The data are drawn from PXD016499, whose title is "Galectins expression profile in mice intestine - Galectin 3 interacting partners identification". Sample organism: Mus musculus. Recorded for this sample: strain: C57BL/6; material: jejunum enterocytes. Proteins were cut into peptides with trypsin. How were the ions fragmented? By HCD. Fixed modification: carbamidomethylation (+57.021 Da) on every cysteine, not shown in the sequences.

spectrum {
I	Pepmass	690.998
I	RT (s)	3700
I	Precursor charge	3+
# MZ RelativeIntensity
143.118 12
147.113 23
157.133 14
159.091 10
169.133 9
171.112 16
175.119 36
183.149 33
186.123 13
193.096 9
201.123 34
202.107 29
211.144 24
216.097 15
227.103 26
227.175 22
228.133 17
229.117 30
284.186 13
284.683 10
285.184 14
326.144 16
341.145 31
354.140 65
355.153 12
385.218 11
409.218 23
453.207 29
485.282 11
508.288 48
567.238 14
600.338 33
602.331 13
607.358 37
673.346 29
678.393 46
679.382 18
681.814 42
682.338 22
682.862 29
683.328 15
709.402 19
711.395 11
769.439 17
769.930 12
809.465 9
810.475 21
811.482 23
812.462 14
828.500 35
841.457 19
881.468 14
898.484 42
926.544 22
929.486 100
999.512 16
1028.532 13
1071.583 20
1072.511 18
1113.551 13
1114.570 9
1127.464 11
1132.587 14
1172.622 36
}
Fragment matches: y4 at 508.288 | y6 at 678.393 | y8 at 898.484 | y5 at 607.358 | y1 at 175.119 | a2 at 201.123 | int PEN at 341.145 | b2 at 229.117 | y3 at 409.218 | y7 at 841.457 | y9 at 999.512 | y8-NH3 at 881.468 | int PENPE at 567.238 | y10 at 1113.551
Candidate peptides: {"VEPENPEYNTGYAVVAYR": "99%"}
Mods: none | Chemical formula: C93H135N23O31 | Backbone bonds with an ion: 10 of 17 | Species: Mus musculus | Stretches of unproven order: V1-E2, P3-Y8, A16-Y17
Probably mixed in: GAGKAPLNVQFSSPLPGEAVK (3+, m/z 689.71): y1 at 147.113 | b5 at 385.218 | y6 at 600.338 | b8 at 709.402 | y8 at 810.475